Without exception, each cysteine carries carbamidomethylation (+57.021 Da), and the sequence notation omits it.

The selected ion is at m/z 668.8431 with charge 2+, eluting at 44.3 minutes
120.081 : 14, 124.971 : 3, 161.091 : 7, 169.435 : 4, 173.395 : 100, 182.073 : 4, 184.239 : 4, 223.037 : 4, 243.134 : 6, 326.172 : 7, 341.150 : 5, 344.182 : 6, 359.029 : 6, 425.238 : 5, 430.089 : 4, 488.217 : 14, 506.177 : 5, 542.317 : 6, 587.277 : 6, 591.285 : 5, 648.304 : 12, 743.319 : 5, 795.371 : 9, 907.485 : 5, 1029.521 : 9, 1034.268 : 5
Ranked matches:
1. IETVVFGPADFAA - almost certain
Mods: none; Chemical formula: C63H93N13O19; Precursor error: +0.4 ppm; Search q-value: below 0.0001; Protein's organism: Ferrimicrobium acidiphilum; Measured neutral mass: 1335.672 Da; Cleavage: one end was not made by the enzyme
Peaks accounted for:
120.08,F immonium
161.09,y2
243.13,b2
326.17,b3-H2O
344.18,b3
425.24,b4-H2O
542.32,b5
591.29,y6
648.30,y7
795.37,y8
1029.52,b10

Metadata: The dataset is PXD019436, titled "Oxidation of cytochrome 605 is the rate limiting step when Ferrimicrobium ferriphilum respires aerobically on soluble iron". The origin of the sample is Ferrimicrobium acidiphilum DSM 19497. Sample details: run type: fraction series; strain: DSM 19497; material: cells; fraction: basic reverse phase fraction 10. The digesting enzyme was trypsin. Instrument used: Orbitrap Fusion. Fragmentation used: HCD.